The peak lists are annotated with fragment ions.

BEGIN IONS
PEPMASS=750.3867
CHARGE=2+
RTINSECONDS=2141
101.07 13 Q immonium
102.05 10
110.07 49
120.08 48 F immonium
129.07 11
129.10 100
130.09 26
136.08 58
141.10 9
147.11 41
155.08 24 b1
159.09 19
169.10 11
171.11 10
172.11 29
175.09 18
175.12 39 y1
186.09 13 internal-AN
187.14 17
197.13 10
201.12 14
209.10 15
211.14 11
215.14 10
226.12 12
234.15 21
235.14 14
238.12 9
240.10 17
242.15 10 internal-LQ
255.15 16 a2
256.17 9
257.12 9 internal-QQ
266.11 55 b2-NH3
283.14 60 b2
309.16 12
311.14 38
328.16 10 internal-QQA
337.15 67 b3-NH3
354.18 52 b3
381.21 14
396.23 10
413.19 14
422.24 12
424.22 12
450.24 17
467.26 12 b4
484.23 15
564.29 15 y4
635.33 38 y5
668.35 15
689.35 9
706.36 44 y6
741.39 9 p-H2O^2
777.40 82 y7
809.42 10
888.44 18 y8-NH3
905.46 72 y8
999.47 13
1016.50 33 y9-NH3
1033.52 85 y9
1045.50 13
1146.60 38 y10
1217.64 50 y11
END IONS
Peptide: (+26.02)-QQALQQAAANFQR
Assignment confidence: good
Alternatives: -
Precursor mass error: -3.5 ppm | Explained intensity: 55% | Backbone bonds with an ion: 10 of 12 | Neutral mass: 1498.759 Da

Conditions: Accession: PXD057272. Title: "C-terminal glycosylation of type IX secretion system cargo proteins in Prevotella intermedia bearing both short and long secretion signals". Species: Prevotella intermedia ATCC 25611 = DSM 20706. The protein sample was treated with trypsin for digestion. Analysis was carried out on Orbitrap Fusion Lumos.